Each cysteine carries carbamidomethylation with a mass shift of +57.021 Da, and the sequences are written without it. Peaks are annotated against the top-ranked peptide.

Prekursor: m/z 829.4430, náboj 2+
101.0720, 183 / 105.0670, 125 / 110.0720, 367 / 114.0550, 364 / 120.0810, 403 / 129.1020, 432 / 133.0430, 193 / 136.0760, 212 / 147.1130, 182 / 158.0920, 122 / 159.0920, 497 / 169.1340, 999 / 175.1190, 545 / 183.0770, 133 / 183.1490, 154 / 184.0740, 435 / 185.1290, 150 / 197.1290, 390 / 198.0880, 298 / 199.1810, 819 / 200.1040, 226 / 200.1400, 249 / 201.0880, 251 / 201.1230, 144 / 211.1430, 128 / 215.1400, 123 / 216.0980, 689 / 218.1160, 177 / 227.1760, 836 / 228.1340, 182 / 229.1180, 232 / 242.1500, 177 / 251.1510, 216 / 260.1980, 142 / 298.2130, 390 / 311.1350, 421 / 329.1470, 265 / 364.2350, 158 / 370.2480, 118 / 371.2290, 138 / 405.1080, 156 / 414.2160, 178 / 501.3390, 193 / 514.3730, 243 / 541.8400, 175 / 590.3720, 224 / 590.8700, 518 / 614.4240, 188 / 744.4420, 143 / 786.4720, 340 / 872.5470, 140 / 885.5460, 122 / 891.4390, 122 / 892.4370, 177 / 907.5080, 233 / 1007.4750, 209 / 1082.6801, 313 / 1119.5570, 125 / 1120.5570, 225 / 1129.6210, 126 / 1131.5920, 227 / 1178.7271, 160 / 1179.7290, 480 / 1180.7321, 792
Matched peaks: y1 147.1130, y2 260.1980, y4 501.3390, y5 614.4240, y7 786.4720, y8 885.5460, y10 1129.6210, b2 227.1760, b3 298.2130, y1-H2O 129.1020, y3-H2O 370.2480, y3-NH3 371.2290, a2 199.1810, Q immonium 101.0720, C(cam) immonium 133.0430
Proposed peptide: LLAACDEVGDILQIK
Probability: 0.99
Bond coverage: 9 of 14
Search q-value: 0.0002
From protein: Serine palmitoyltransferase 2 (NCU00447, Q7RXZ7)
Protein positions: 593-607
Organism: Neurospora crassa
Observed mass: 1656.871 Da
Stretches of unproven order: A4-C5, D6-E7, G9-D10, L12-Q13

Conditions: The sample was obtained from Neurospora crassa. Enzymatic digestion was performed using trypsin. Tandem mass spectra were obtained on Q Exactive.